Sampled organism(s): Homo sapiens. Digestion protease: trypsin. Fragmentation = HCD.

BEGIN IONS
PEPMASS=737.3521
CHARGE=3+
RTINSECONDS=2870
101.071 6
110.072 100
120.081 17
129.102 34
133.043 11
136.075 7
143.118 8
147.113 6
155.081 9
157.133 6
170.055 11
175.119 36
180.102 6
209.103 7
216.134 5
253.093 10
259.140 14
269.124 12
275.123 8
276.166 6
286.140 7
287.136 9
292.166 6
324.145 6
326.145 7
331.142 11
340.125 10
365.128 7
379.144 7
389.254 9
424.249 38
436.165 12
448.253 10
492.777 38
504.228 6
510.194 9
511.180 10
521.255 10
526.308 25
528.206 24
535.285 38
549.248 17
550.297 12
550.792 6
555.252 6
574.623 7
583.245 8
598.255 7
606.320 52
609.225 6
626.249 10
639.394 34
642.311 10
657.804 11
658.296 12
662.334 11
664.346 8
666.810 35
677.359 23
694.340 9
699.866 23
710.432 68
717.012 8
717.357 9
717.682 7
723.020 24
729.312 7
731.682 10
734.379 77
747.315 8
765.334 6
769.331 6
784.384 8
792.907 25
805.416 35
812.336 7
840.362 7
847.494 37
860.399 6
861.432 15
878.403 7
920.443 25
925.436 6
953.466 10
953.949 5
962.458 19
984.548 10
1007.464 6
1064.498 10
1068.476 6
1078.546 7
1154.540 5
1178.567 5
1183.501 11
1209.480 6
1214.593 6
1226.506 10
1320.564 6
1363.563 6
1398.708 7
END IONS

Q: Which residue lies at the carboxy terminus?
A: R, that is, arginine.

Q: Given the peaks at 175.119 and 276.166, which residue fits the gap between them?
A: The residue mass of threonine (T) is 101.048, which matches the gap of 101.047.

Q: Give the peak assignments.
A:
  110.072 imm(H)
  710.432 y6
  492.777 y8++
  424.249 y7++
  847.494 y7
  175.119 y1
  639.394 y5
  526.308 y4
  792.907 y13++
  699.866 y12++
  962.458 y16++
  861.432 y14++
  259.140 a3
  269.124 b3-H2O
  550.297 y9++
  170.055 b2-H2O
  731.682 precursor-NH3+++
  340.125 internal-SDH
  626.249 b6
  1226.506 b11
  953.466 y16-H2O++
  984.548 y8
  253.093 internal-DH
  287.136 b3
  389.254 y3
  275.123 internal-HH
  664.346 y11++
  784.384 y13-NH3++
  209.103 internal-HA
  598.255 a6
  812.336 b7
  1398.708 y12
  1214.593 y10
  276.166 y2
  1363.563 b12
  324.145 internal-HW
  953.949 y16-NH3++

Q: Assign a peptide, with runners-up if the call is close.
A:
  (+43.01)-SGVSDHWALDDHHALHLTR, firm
Probably co-isolated: IGC(+57.02)FALSEPGNGSDAGAASTTAR/3 at m/z 737.34, with b3 331.142, y4 448.253, y5 535.285, b5 549.248, y6 606.320, b6 662.334, y7 677.359, y8 734.379, y9 805.416, b8 878.403, y10 920.443, y12 1064.498